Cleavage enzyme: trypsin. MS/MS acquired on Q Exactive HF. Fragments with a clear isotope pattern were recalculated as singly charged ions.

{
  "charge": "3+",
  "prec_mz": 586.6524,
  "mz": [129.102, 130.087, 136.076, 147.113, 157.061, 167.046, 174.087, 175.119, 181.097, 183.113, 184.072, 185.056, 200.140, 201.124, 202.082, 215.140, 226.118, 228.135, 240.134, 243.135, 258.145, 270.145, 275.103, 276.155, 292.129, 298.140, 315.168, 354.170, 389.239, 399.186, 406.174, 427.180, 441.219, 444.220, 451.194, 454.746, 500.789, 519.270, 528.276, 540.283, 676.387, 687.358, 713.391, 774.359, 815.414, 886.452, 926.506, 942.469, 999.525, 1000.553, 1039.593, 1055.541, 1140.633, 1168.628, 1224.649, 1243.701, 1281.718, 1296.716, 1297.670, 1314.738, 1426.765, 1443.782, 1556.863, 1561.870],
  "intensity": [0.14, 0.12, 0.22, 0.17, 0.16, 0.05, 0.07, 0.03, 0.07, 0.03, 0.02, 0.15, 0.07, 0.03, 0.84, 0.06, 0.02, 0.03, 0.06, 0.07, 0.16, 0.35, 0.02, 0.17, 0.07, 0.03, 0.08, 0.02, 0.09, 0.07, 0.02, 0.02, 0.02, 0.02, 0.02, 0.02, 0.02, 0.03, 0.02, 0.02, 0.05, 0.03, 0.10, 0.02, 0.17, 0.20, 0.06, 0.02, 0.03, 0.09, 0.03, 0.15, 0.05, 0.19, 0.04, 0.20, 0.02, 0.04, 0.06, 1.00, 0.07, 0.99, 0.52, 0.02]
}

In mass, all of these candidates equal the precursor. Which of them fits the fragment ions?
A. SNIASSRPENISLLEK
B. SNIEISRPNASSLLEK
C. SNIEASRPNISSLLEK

C = SNIEASRPNISSLLEK.

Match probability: 99%
Explained peaks: 147.113 is y1 | 276.155 is y2 | 389.239 is y3 | 676.387 is y6 | 500.789 is y9(2+) | 1243.701 is y11 | 1314.738 is y12 | 1443.782 is y13 | 1556.863 is y14 | 202.082 is b2 | 315.168 is b3 | 129.102 is y1-H2O | 130.087 is y1-NH3 | 258.145 is y2-H2O | 1296.716 is y12-H2O | 1426.765 is y13-NH3 | 713.391 is y13-H2O(2+) | 184.072 is b2-H2O | 185.056 is b2-NH3 | 298.140 is b3-NH3 | 427.180 is b4-NH3 | 174.087 is a2 | 183.113 is internal IS-H2O | 200.140 is internal NI-CO | 201.124 is internal IS | 215.140 is internal IE-CO | 228.135 is internal NI | 243.135 is internal IE | 444.220 is internal EASR